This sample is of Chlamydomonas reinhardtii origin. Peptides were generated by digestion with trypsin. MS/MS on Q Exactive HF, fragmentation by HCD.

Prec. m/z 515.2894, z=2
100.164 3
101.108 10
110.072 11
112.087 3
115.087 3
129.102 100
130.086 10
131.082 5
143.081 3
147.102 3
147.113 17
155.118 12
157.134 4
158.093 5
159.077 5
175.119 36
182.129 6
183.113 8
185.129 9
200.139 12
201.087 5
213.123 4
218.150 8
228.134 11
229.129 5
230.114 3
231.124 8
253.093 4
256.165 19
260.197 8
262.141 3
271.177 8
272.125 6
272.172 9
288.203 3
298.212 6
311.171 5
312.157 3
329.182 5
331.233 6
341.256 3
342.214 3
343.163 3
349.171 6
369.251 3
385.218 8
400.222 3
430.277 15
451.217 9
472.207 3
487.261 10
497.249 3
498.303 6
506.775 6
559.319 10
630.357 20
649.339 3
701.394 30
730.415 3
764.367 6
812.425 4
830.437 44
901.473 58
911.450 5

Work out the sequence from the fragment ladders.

A precursor at m/z 515.2894 with charge 2+ means a neutral mass of 1028.564 Da.

y series, C-terminal residue first, counted from water plus a proton (19.018):
y1 175.119: +156.101 = R
y? 430.277: +255.158 = a gap, perhaps R + V
y? 559.319: +129.042 = E
y? 630.357: +71.038 = A
y? 701.394: +71.037 = A
y? 830.437: +129.043 = E
y? 901.473: +71.036 = A
Subtract the last y ion from the whole peptide (MH+): 128.10 = K

b ladder from the N-terminus, baseline proton = 1.007:
b2 200.139: +199.132 = a gap, perhaps A + K
b3 329.182: +129.043 = E
b4 400.222: +71.040 = A

So far the sequence reads KAEAAE<gap 255.158>R, with masses in place of the unread parts.

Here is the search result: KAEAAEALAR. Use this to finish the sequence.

ALA accounts for the 255.158 gap (calc. 255.158).
Peptide mass: 1028.561 Da (calculated).

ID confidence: confident
What each peak is:
* 175.119 = y1
* 430.277 = y4
* 559.319 = y5
* 630.357 = y6
* 701.394 = y7
* 830.437 = y8
* 901.473 = y9
* 200.139 = b2
* 329.182 = b3
* 400.222 = b4
* 158.093 = y1-NH3
* 229.129 = y2-NH3
* 342.214 = y3-NH3
* 812.425 = y8-H2O
* 182.129 = b2-H2O
* 183.113 = b2-NH3
* 311.171 = b3-H2O
* 312.157 = b3-NH3
* 101.108 = a1
* 506.775 = precursor-NH3++
* 115.087 = int. AA-CO
* 143.081 = int. AA
* 157.134 = int. AL-CO
* 185.129 = int. AL
* 201.087 = int. AE
* 256.165 = int. ALA
* 272.125 = int. AEA
* 343.163 = int. AEAA
* 112.087 = R-NH3 immonium